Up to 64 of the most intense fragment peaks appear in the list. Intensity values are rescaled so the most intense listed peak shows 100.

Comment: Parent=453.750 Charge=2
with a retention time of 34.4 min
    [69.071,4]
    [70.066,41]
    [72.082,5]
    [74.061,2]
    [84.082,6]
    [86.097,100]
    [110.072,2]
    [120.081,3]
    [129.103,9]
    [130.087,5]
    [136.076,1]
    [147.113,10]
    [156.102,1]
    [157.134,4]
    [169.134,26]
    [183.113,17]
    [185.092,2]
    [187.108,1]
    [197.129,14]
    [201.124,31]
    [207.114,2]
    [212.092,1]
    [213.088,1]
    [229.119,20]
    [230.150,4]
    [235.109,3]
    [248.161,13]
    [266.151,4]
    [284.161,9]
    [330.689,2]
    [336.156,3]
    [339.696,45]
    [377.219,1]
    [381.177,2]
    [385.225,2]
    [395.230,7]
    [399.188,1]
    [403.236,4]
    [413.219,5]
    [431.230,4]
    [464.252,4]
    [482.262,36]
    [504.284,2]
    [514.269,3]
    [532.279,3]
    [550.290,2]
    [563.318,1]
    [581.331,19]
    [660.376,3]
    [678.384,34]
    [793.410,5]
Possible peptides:
* IDPVSFTK | near certain
Mods: none
Share of listed intensity explained: 91%
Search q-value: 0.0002
Precursor neutral mass: 905.485 Da
Stretches of unproven order: none
Fragment matches: y1 = 147.11; y2 = 248.16; y3 = 395.23; y4 = 482.26; y5 = 581.33; y6 = 678.38; y6++ = 339.70; y7 = 793.41; b2 = 229.12; y1-H2O = 129.10; y1-NH3 = 130.09; y2-H2O = 230.15; y3-H2O = 377.22; y4-H2O = 464.25; y5-H2O = 563.32; y6-H2O = 660.38; y6-H2O++ = 330.69; a2 = 201.12; int. PV-CO = 169.13; int. DP-CO = 185.09; int. VS = 187.11; int. PV = 197.13; int. SF-CO = 207.11; int. DP = 213.09; int. SF = 235.11; int. PVS-H2O = 266.15; int. PVS = 284.16; int. SFT = 336.16; int. DPVS = 399.19; int. PVSF = 431.23; int. PVSFT = 532.28; immonium P = 70.07; immonium V = 72.08; immonium T = 74.06; immonium K-NH3 = 84.08; immonium L/I = 86.10; immonium F = 120.08

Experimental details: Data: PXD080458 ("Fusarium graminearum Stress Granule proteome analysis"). The analysed material came from Fusarium graminearum. Sample details: extract: stress granule-enriched fraction. Protease: trypsin. The experiment used Q Exactive as its mass spectrometer.